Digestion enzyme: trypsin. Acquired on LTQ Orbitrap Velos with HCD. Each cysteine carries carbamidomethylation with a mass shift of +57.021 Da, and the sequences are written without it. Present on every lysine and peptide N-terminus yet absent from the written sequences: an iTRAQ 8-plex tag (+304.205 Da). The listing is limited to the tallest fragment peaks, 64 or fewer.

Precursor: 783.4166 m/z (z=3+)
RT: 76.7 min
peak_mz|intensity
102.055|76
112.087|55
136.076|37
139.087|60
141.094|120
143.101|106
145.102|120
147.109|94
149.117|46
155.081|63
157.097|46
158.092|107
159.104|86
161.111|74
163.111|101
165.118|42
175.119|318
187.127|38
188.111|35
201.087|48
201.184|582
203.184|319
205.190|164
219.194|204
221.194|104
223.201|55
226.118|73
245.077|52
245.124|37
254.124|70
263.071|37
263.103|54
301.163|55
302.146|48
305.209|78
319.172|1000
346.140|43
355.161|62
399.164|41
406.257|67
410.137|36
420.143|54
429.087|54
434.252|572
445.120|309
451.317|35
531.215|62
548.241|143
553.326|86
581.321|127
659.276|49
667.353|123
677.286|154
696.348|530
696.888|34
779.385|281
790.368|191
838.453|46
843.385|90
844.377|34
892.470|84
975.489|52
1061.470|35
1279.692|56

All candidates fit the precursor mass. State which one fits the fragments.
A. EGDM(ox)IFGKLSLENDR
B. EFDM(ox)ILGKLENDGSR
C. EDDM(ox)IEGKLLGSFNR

B
Compare the matched b and y ions: 2 for A, 11 for B and 2 for C.

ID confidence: 99%
Marked peaks: 102.055 (imm(E)), 112.087 (imm(R-NH3)), 158.092 (y1-NH3), 175.119 (y1), 245.124 (y2-NH3), 263.071 (DM(ox) internal), 263.103 (FD internal), 301.163 (y3-H2O), 302.146 (y3-NH3), 305.209 (tag ion), 319.172 (y3), 406.257 (a1), 410.137 (FDM(ox) internal), 434.252 (b1), 531.215 (y5-NH3), 548.241 (y5), 553.326 (a2), 581.321 (b2), 659.276 (y6-H2O), 677.286 (y6), 696.348 (b3), 696.888 (y10(2+)), 779.385 (b4-CH4SO), 790.368 (y7), 843.385 (b4), 844.377 (b4+i), 892.470 (b5-CH4SO), 1279.692 (y9)